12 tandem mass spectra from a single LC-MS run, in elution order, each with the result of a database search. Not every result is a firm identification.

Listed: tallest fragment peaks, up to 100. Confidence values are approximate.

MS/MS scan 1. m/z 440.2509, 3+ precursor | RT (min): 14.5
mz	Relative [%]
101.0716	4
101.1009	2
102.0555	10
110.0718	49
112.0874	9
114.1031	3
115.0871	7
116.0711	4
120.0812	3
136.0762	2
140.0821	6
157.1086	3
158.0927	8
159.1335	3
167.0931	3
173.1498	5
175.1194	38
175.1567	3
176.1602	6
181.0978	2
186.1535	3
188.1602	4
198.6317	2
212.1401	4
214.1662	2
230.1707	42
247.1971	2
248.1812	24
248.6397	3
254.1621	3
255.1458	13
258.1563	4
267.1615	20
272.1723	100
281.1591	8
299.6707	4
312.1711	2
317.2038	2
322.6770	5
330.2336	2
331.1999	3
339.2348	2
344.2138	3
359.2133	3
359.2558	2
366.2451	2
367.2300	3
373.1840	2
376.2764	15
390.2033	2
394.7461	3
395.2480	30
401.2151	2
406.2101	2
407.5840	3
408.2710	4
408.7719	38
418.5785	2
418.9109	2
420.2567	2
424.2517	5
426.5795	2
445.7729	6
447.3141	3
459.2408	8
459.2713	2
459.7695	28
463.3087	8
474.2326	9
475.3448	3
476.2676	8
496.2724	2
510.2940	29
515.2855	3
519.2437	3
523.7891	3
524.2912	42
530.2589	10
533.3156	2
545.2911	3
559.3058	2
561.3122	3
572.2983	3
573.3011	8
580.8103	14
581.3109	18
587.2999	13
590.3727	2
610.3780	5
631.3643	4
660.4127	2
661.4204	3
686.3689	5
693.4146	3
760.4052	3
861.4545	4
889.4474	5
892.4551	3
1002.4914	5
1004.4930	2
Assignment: [TMT6plex]-SK[TMT6plex]DEEPR (confidence 0.70)
Neutral mass: 1317.731 Da
Peak labels:
m/z 102.0555: immonium E
m/z 112.0874: immonium R-NH3
m/z 157.1086: y1-H2O+
m/z 158.0927: y1-NH3+
m/z 175.1194: y1+
m/z 230.1707: cleaved tag
m/z 254.1621: y2-H2O+
m/z 255.1458: y2-NH3+
m/z 272.1723: y2+
m/z 317.2038: b1+
m/z 395.2480: b3++
m/z 401.2151: y3+
m/z 459.7695: b4++
m/z 515.2855: b5-H2O++
m/z 524.2912: b5++
m/z 530.2589: y4+

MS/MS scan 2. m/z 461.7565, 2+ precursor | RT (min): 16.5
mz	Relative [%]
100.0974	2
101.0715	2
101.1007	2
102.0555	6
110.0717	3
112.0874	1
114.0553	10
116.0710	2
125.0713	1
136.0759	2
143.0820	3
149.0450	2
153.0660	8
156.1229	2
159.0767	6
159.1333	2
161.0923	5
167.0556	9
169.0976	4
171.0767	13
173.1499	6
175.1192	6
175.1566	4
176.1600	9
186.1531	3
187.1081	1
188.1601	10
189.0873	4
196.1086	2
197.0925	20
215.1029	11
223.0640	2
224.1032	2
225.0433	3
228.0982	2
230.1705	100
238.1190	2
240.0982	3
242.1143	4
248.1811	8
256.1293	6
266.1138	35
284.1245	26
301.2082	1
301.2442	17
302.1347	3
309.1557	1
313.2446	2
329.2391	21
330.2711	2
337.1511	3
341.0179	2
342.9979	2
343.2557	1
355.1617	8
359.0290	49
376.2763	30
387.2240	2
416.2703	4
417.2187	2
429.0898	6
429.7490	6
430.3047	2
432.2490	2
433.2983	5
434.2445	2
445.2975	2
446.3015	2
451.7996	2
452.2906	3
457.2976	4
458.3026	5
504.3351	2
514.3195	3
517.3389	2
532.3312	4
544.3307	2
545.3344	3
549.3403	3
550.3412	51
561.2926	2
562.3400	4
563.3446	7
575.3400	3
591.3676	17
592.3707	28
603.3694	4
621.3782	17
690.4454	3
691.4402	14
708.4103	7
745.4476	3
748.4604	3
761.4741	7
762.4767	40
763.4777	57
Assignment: [Acetyl]-ATSASSK[TMT6plex] (confidence 0.70)
Neutral mass: 921.498 Da
Peak labels:
m/z 114.0553: b1+
m/z 187.1081: a2+
m/z 197.0925: b2-H2O+
m/z 215.1029: b2+
m/z 230.1705: cleaved tag
m/z 284.1245: b3-H2O+
m/z 302.1347: b3+
m/z 355.1617: b4-H2O+
m/z 376.2763: y1+
m/z 445.2975: y2-H2O+
m/z 532.3312: y3-H2O+
m/z 550.3412: y3+
m/z 603.3694: y4-H2O+
m/z 621.3782: y4+
m/z 708.4103: y5+

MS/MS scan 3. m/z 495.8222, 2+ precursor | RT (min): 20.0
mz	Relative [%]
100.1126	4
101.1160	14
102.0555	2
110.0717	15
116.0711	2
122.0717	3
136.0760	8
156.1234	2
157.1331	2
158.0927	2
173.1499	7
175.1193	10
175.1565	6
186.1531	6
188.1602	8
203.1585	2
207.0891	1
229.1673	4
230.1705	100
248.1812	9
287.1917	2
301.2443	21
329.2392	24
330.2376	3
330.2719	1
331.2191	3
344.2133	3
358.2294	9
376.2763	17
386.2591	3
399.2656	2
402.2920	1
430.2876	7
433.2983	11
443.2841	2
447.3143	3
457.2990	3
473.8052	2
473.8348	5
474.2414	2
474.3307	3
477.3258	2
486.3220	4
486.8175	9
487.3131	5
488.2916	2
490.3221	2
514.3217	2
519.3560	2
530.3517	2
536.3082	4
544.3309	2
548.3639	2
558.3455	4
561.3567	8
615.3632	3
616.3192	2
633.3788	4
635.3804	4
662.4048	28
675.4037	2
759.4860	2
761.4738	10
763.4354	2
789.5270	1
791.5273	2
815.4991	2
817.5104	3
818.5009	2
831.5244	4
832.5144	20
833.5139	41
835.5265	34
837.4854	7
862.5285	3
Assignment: not identified
Neutral mass: 989.630 Da

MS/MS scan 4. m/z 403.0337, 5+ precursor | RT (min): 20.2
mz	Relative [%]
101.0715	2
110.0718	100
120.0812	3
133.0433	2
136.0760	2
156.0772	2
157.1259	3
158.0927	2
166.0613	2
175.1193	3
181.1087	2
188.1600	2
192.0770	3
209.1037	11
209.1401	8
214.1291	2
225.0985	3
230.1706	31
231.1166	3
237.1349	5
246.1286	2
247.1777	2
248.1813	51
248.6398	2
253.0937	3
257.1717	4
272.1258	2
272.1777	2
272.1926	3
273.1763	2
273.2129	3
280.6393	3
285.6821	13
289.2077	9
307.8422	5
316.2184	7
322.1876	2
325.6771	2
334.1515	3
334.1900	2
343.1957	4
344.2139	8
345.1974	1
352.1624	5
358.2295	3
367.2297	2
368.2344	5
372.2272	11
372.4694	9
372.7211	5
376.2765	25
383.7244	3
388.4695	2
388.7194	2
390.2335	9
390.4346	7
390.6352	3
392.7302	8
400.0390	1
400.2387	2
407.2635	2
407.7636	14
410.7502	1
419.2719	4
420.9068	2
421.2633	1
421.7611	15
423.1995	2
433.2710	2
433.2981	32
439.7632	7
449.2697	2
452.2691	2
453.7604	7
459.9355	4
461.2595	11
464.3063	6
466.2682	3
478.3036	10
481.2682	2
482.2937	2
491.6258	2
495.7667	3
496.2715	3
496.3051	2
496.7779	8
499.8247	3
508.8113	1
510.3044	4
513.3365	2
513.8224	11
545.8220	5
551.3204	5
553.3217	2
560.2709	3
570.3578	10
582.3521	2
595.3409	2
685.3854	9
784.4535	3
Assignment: unknown
Neutral mass: 2010.132 Da

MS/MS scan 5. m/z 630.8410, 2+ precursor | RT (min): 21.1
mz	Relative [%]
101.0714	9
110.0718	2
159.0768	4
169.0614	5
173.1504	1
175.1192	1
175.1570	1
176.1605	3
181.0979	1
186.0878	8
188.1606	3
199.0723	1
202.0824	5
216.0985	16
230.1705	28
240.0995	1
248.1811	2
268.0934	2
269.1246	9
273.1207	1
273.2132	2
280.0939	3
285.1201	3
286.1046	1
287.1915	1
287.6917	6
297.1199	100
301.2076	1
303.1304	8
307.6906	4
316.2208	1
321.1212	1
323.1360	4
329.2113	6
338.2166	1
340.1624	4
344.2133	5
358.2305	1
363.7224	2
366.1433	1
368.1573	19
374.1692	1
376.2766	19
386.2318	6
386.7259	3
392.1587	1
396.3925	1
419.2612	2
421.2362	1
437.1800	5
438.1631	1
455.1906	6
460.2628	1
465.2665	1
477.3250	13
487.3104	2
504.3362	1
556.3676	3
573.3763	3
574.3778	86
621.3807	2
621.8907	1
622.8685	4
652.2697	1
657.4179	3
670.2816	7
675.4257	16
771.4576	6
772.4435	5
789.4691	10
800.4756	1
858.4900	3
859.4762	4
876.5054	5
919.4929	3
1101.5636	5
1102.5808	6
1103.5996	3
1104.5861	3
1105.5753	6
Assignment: not identified
Neutral mass: 1259.667 Da

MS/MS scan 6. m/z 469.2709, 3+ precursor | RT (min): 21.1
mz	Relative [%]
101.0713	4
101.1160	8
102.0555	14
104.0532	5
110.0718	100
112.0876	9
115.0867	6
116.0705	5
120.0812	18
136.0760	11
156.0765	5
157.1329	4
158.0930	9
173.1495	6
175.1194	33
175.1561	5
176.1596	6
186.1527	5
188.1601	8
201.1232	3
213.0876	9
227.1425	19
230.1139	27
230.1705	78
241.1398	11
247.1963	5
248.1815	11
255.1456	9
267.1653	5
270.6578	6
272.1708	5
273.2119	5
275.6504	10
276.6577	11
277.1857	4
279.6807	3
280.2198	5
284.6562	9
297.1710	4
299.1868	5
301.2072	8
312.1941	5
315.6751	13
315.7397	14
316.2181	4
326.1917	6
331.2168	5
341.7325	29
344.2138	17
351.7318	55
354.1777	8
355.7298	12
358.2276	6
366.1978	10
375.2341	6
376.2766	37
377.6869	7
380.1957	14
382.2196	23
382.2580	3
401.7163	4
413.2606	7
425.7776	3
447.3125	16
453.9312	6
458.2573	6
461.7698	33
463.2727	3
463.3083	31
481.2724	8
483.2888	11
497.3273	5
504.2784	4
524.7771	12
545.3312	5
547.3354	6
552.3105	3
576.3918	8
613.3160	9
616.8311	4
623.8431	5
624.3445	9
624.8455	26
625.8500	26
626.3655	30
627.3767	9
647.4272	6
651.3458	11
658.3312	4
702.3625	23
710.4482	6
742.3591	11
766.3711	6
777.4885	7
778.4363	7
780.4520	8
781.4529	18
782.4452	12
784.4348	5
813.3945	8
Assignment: [TMT6plex]-ERDEALSK[TMT6plex] (confidence 0.60)
Neutral mass: 1404.791 Da
Peak labels:
m/z 102.0555: immonium E
m/z 112.0876: immonium R-NH3
m/z 230.1705: cleaved tag
m/z 315.6751: b3++
m/z 331.2168: a1+
m/z 376.2766: y1+
m/z 380.1957: b4++
m/z 463.2727: precursor-H2O+++
m/z 463.3083: y2+
m/z 576.3918: y3+
m/z 613.3160: b3-NH3+
m/z 647.4272: y4+
m/z 742.3591: b4-NH3+
m/z 813.3945: b5-NH3+

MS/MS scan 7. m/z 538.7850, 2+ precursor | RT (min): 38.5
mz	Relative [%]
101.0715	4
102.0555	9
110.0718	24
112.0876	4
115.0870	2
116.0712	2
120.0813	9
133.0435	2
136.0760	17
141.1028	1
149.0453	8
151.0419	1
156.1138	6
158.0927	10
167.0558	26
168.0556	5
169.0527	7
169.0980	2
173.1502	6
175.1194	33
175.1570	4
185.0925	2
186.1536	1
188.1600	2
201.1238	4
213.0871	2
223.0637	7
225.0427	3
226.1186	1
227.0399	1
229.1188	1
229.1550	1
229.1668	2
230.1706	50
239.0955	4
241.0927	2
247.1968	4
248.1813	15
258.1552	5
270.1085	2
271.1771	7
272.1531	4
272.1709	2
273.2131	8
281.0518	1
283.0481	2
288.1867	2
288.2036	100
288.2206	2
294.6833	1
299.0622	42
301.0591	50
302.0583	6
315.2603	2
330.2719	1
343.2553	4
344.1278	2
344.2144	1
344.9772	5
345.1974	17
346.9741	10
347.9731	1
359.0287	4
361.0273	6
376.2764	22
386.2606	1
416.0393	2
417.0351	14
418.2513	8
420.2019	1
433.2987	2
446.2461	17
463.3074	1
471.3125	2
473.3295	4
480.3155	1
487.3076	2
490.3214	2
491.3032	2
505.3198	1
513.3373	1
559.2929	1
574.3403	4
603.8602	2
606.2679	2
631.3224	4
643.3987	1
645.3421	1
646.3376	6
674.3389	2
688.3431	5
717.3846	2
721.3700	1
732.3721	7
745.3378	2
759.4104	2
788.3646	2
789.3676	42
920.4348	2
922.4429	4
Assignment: unknown
Neutral mass: 1075.555 Da

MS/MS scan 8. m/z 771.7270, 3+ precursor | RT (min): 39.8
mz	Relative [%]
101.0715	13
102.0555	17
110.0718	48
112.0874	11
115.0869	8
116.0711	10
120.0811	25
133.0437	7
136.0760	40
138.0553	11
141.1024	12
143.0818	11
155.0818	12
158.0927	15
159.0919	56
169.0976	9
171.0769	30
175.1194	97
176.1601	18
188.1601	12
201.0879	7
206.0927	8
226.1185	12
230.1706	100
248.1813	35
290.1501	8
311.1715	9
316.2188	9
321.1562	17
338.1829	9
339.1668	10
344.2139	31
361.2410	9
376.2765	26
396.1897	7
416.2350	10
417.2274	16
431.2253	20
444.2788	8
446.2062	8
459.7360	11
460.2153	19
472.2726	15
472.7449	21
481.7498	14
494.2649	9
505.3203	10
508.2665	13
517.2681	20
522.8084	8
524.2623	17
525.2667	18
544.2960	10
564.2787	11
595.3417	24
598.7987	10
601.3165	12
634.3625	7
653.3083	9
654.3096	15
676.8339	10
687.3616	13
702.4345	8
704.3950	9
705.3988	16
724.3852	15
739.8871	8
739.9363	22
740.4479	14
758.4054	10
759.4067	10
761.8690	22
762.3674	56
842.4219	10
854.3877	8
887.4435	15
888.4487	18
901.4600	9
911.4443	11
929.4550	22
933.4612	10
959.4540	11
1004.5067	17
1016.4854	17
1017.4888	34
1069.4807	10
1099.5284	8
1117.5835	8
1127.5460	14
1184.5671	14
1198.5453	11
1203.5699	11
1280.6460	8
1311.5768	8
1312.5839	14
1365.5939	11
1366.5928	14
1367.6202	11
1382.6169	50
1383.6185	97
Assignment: [TMT6plex]-LHDEHTAYLANDEVTTVR (confidence 0.98)
Calculated monoisotopic mass: 2312.1600 Da | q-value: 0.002 | Neutral mass: 2312.159 Da | Residues the ladder does not order: L1-D3, N11-D12, E13-V17
Peak labels:
m/z 102.0555: immonium E
m/z 110.0718: immonium H
m/z 112.0874: immonium R-NH3
m/z 136.0760: immonium Y
m/z 158.0927: y1-NH3+
m/z 175.1194: y1+
m/z 230.1706: cleaved tag
m/z 431.2253: b5++
m/z 472.7449: b6-H2O++
m/z 481.7498: b6++
m/z 508.2665: b7-H2O++
m/z 517.2681: b7++
m/z 595.3417: b3+
m/z 598.7987: b8++
m/z 704.3950: y6+
m/z 724.3852: b4+
m/z 933.4612: y8+
m/z 1004.5067: y9+
m/z 1117.5835: y10+
m/z 1280.6460: y11+
Likely also present: [TMT6plex]-NQSQAEEWYR (2+, m/z 770.38): y2+ 338.1829, b2+ 472.2726, y3+ 524.2623, y4+ 653.3083, b4+ 687.3616, b5+ 758.4054, b6+ 887.4435, b7+ 1016.4854

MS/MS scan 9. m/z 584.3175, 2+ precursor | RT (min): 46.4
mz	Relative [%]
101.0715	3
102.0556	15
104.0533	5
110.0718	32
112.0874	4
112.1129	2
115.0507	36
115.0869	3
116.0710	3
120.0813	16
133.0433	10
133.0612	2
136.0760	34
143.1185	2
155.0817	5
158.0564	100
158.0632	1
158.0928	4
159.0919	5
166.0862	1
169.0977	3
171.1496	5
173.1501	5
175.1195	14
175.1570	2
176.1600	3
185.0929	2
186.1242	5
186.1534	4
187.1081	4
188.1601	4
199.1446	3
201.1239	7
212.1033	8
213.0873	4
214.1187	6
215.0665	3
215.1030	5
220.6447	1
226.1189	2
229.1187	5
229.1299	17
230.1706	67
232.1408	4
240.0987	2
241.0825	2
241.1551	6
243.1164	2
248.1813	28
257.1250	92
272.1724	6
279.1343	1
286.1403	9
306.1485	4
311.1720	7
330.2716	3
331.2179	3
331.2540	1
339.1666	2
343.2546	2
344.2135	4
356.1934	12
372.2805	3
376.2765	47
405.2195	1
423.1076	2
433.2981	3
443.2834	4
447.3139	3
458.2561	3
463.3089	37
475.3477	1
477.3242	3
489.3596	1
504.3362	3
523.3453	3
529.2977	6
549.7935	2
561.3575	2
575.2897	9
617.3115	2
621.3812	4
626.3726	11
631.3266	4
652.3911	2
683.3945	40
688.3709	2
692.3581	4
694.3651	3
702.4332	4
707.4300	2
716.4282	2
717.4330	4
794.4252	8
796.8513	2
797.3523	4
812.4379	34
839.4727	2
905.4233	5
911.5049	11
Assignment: unassigned
Neutral mass: 1166.620 Da

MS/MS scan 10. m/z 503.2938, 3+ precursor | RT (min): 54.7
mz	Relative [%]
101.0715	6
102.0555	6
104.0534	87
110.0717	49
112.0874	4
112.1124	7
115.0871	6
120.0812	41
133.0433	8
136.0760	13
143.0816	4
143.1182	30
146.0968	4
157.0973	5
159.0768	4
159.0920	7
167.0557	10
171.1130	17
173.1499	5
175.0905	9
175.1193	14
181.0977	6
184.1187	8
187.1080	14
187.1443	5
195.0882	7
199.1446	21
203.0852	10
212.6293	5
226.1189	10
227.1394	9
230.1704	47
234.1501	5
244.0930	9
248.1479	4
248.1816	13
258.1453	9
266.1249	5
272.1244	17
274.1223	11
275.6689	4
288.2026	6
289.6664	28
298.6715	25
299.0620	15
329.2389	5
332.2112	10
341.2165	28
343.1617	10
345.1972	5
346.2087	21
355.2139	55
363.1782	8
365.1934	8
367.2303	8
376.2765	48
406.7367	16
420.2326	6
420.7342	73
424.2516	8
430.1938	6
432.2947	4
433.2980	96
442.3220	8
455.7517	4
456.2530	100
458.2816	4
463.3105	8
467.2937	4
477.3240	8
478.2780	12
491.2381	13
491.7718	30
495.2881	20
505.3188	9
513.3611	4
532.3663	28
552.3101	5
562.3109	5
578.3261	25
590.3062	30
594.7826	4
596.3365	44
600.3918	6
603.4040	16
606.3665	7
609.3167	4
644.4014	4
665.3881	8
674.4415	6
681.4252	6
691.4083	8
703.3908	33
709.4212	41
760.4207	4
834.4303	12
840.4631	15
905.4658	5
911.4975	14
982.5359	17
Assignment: no reliable match
Neutral mass: 1506.860 Da

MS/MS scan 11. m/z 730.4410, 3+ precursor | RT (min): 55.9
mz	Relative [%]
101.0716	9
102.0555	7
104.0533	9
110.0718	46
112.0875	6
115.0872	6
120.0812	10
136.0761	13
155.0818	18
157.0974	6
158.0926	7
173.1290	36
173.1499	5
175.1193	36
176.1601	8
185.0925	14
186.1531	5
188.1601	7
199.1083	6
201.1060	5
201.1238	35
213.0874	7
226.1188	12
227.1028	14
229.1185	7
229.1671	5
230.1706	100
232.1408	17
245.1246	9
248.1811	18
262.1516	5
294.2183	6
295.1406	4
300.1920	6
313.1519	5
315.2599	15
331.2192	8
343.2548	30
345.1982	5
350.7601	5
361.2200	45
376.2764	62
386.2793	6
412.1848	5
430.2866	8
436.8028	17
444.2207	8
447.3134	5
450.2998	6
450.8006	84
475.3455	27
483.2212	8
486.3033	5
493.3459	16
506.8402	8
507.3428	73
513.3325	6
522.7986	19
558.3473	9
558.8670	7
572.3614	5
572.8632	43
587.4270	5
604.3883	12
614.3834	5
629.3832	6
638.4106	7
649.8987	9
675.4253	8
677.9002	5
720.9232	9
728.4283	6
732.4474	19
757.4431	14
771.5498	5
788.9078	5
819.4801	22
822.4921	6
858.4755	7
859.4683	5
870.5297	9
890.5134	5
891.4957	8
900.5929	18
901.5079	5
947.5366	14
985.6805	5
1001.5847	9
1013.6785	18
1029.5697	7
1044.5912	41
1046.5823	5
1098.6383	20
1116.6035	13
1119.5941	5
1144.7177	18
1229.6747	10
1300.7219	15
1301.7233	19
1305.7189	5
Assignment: unidentified
Neutral mass: 2188.301 Da

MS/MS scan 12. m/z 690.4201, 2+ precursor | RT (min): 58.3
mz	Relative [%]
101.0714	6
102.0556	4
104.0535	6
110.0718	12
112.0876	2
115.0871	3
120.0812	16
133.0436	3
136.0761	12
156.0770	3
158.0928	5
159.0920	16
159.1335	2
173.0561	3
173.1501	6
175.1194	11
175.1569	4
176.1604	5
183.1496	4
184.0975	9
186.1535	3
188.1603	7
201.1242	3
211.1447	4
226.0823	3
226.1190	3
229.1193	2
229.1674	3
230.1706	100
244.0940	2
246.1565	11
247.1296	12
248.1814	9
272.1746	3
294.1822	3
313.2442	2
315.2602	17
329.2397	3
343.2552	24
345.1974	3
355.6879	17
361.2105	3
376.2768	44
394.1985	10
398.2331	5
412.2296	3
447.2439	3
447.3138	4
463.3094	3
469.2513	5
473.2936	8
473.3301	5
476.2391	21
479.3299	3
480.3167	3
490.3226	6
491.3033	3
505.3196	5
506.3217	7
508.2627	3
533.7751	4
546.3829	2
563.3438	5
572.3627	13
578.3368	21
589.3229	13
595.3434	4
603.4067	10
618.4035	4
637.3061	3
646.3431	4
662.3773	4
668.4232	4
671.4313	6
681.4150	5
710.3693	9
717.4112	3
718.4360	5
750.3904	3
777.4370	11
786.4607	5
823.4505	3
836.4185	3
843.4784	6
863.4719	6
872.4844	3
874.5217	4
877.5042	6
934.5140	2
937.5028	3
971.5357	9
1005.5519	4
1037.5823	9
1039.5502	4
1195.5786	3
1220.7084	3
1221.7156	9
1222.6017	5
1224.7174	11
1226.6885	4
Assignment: [TMT6plex]-LYGVDLNK[TMT6plex] (confidence 0.90)
Calculated monoisotopic mass: 1378.8226 Da | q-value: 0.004 | Neutral mass: 1378.826 Da | Residues the ladder does not order: none
Peak labels:
m/z 136.0761: immonium Y
m/z 230.1706: cleaved tag
m/z 315.2602: a1+
m/z 343.2552: b1+
m/z 376.2768: y1+
m/z 473.2936: y2-NH3+
m/z 490.3226: y2+
m/z 506.3217: b2+
m/z 563.3438: b3+
m/z 603.4067: y3+
m/z 681.4150: precursor-H2O++
m/z 718.4360: y4+
m/z 777.4370: b5+
m/z 874.5217: y6+
m/z 1037.5823: y7+
Likely also present: [TMT6plex]-LHDDINEEWISDK[TMT6plex] (3+, m/z 691.36): b2+ 480.3167, y2+ 491.3033, y3+ 578.3368, b3+ 595.3434, b4+ 710.3693, b5+ 823.4505, y5+ 877.5042, b6+ 937.5028, b8+ 1195.5786

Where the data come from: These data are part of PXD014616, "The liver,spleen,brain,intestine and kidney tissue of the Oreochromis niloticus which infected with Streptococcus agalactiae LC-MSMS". Sampled organism(s): Oreochromis niloticus niloticus. Conditions of this sample: fraction: 5. The digestion used trypsin. Spectra were acquired by HCD fragmentation; the instrument was Q Exactive.